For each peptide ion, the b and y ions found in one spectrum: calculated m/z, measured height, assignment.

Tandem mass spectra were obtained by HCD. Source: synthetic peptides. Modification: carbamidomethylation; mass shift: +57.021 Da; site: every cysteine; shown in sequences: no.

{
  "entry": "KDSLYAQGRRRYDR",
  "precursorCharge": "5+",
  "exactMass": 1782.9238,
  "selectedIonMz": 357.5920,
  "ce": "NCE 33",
  "mass_to_charge": [175.119,244.129,290.146,305.159,331.161,369.536,383.209,393.215,444.245,447.569,485.264,514.275,537.278],
  "intensity": [1.00,0.35,0.04,0.06,0.33,0.05,0.02,0.45,0.08,0.51,0.08,0.04,0.07],
  "annotation": ["y1","b2","y2","y4++","b3","y8+++","y5++","y9+++","b4","y10+++","y11+++","y12+++","b13+++"]
}

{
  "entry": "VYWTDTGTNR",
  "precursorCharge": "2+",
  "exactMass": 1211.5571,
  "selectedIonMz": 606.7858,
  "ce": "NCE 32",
  "mass_to_charge": [175.119,263.139,289.162,447.231,548.279,550.266,557.252,663.306,665.293,764.353,823.362,950.433,1113.496],
  "intensity": [0.29,0.61,0.08,0.13,0.38,0.05,0.05,0.51,0.05,1.00,0.09,0.82,0.08],
  "annotation": ["y1","b2","y2","y4","y5","b4","y9++","y6","b5","y7","b7","y8","y9"]
}

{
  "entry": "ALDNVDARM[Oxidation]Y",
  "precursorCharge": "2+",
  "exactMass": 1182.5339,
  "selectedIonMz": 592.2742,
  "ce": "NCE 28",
  "mass_to_charge": [182.081,185.128,300.155,329.117,385.679,414.198,428.220,442.700,485.218,500.214,501.737,513.267,556.255,556.756,628.294,671.282,699.331,770.350,855.432,884.393,999.420,1002.467,1112.504],
  "intensity": [0.05,0.38,0.18,0.03,0.01,0.12,0.01,0.01,0.10,0.03,0.02,0.14,0.33,0.05,0.02,1.00,0.01,0.21,0.04,0.25,0.59,0.02,0.01],
  "annotation": ["y1","b2","b3","y2","y6++","b4","b8++","y7++","y3","y8++","b9++","b5","y4","y9++","b6","y5","b7","y6","b8","y7","y8","b9","y9"]
}

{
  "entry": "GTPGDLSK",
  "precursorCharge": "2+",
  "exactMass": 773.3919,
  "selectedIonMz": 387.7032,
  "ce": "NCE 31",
  "mass_to_charge": [147.113,159.076,234.145,308.669,347.229,462.256,519.277,616.330],
  "intensity": [0.36,0.31,0.20,1.00,0.21,0.10,0.53,0.63],
  "annotation": ["y1","b2","y2","y6++","y3","y4","y5","y6"]
}

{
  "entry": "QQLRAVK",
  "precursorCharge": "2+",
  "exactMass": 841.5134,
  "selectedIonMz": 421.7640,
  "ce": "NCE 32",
  "mass_to_charge": [147.113,246.181,257.124,299.177,317.218,348.711,473.319,526.310,586.404,597.347,696.415,714.462],
  "intensity": [1.00,0.13,0.11,0.15,0.16,0.81,0.23,0.05,0.68,0.17,0.29,0.27],
  "annotation": ["y1","y2","b2","b5++","y3","b6++","y4","b4","y5","b5","b6","y6"]
}

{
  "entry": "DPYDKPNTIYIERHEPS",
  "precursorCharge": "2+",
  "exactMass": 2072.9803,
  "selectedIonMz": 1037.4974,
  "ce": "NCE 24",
  "mass_to_charge": [203.103,213.087,332.145,376.150,469.204,491.177,619.272,625.305,716.325,728.365,754.348,792.412,803.399,849.926,867.432,871.928,931.458,936.450,979.984,984.976,1030.495,1044.500,1143.579,1207.563,1244.627,1320.647,1358.670,1449.690,1455.723,1583.818,1698.845],
  "intensity": [0.01,0.01,0.01,0.03,0.01,0.07,0.06,0.03,0.01,0.01,0.01,0.19,0.01,0.03,0.01,0.02,0.07,0.21,1.00,0.01,0.04,0.02,0.01,0.01,0.01,0.01,0.01,0.01,0.09,0.01,0.01],
  "annotation": ["y2","b2","y3","b3","y4","b4","b5","y5","b6","y12++","y6","y13++","b13++","y14++","y7","b14++","y15++","b15++","y16++","b16++","y8","b9","y9","b10","y10","b11","y11","b12","y12","y13","y14"]
}

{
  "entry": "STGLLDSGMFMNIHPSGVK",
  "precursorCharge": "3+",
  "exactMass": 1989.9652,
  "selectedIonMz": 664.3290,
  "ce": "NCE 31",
  "mass_to_charge": [147.113,189.087,246.108,246.181,303.203,359.193,390.235,472.277,487.287,491.761,565.295,624.346,630.815,659.326,702.842,737.430,760.355,816.897,851.473,901.950,982.514,1009.466,1129.582,1260.623,1317.644,1404.676,1519.703],
  "intensity": [0.19,0.29,0.41,0.03,0.07,0.23,0.11,0.05,1.00,0.08,0.16,0.40,0.07,0.12,0.24,0.15,0.26,0.24,0.42,0.08,0.38,0.03,0.40,0.07,0.10,0.05,0.04],
  "annotation": ["y1","b2","b3","y2","y3","b4","y4","b5","y5","y9++","y10++","y6","y11++","y12++","y13++","y7","y14++","y15++","y8","y17++","y9","b10","y10","y11","y12","y13","y14"]
}